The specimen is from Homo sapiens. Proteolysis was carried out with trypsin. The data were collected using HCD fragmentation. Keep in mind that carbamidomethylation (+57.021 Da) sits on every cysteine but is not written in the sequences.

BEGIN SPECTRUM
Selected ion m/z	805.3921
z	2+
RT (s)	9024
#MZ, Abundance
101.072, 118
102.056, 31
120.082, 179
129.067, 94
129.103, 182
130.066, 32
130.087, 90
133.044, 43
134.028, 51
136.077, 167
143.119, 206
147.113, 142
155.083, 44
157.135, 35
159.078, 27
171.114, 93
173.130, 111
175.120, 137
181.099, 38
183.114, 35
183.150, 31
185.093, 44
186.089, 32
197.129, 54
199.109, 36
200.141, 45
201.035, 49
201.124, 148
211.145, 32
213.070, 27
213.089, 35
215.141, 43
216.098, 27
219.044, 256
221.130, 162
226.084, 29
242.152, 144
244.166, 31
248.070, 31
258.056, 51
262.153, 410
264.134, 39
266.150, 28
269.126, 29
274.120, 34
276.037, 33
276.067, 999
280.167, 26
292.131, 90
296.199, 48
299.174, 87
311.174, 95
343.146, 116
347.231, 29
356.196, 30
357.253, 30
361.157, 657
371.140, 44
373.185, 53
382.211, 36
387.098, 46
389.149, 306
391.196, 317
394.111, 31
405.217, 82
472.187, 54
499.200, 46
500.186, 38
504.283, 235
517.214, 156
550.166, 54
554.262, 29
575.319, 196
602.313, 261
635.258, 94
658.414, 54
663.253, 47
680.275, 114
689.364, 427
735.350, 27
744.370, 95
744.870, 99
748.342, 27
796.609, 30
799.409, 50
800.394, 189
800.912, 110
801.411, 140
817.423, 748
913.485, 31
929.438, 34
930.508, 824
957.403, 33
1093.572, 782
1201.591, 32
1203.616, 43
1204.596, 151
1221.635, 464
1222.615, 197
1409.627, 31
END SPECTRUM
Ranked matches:
1) CGGIQ(deam)YLQNAIESR | secure, 99%
Modifications: deamidation on Q5
Error: +8.1 ppm
Organism: Homo sapiens
Measured neutral mass: 1608.770 Da
Assigned peaks: 101.072 is imm(Q), 102.056 is imm(E), 133.044 is a1, 136.077 is imm(Y), 143.119 is int GI-28, 171.114 is int GI, 175.120 is y1, 186.089 is int NA, 242.152 is int LQ, 262.153 is y2, 299.174 is int NAI, 356.196 is int LQN, 373.185 is y3-18, 391.196 is y3, 405.217 is int YLQ, 499.200 is b5-18, 500.186 is b5-17, 504.283 is y4, 517.214 is b5, 575.319 is y5, 663.253 is b6-17, 680.275 is b6, 689.364 is y6, 799.409 is y7-18, 800.394 is y7-17, 817.423 is y7, 913.485 is y8-17, 930.508 is y8, 1093.572 is y9, 1204.596 is y10-18, 1222.615 is y10